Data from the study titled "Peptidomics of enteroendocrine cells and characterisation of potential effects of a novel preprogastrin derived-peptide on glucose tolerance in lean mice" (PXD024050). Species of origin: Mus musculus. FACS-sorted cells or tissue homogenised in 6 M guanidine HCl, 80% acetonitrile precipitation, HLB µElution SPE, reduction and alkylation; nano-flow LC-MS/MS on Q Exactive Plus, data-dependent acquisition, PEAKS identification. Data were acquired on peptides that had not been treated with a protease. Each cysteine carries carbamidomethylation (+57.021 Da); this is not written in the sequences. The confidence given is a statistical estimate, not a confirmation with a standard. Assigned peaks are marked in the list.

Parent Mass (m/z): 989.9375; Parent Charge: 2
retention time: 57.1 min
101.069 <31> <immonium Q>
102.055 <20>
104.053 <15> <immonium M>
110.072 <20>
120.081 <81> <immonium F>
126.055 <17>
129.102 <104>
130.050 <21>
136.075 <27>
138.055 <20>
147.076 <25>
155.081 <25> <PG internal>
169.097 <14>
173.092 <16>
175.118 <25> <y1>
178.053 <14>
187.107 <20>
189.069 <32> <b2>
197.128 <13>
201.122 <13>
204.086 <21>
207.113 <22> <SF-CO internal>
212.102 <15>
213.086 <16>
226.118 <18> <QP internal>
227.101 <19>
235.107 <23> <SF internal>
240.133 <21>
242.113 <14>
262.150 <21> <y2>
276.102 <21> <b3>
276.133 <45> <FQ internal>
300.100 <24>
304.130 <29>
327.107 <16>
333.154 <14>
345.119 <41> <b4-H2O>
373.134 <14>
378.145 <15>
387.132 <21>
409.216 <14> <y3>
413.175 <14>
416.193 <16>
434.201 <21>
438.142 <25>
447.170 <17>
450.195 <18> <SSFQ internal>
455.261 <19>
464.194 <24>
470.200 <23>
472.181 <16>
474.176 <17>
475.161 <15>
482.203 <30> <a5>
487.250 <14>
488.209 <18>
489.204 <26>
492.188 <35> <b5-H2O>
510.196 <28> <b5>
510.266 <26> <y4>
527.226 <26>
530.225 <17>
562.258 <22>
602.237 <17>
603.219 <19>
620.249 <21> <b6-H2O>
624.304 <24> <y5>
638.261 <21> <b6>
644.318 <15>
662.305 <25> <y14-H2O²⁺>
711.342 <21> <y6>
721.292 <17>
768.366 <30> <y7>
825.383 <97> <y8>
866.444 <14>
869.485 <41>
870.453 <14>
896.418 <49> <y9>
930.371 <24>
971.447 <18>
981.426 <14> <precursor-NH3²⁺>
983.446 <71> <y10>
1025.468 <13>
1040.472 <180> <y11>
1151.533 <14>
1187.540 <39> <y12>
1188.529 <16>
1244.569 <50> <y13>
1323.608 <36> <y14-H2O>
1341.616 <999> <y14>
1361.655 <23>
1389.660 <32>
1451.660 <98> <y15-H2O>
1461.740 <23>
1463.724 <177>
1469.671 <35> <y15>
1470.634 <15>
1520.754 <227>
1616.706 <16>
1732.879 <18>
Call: GMSSFQPGFGSAGGSNTFSR
Confidence: very strong, 99%
Other contenders: n/a
Elemental formula: C84H123N25O29S
From protein: Keratin, type II cytoskeletal 8 (Krt8, P11679)
Position in protein: 444-463